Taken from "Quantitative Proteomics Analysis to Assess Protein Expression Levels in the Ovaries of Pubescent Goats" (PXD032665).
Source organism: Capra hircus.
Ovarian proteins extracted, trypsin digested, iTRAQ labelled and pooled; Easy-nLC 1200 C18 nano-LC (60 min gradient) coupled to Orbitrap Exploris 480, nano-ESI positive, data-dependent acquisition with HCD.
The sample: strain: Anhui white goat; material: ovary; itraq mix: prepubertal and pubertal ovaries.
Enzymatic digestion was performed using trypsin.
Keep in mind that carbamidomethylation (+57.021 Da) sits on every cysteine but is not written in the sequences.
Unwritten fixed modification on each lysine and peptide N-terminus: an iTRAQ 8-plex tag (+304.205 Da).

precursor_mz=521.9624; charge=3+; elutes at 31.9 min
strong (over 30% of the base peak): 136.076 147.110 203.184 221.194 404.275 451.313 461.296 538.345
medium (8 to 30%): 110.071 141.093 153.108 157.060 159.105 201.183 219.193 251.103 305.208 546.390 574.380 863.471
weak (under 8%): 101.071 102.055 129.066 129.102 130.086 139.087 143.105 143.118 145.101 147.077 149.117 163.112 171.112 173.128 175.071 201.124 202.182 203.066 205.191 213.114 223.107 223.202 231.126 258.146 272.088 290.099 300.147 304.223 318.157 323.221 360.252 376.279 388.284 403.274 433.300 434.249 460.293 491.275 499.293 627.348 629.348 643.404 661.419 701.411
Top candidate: VGISSDYSK
Estimated probability: 0.99
PTMs: only the fixed ones | Elemental formula: C55[13C]14H114N16[15N]2O22 | Calculated mass: 1562.8765 Da | Mass error: -7.1 ppm | Matched intensity: 49% | Cleavages seen: 7 of 8 | Taxon: Capra hircus | Order not fixed by the main ion series: S5-D6
Labelled peaks: y1 at 451.313, y2 at 538.345, y3 at 701.411, b1 at 404.275, b2 at 461.296, b3 at 574.380, b4 at 661.419, b6 at 863.471, b4-18 at 643.404, a1 at 376.279, a2 at 433.300, a3 at 546.390, int. SS-18 at 157.060, int. GI at 171.112, int. SS at 175.071, Y immonium at 136.076, whole tag at 305.208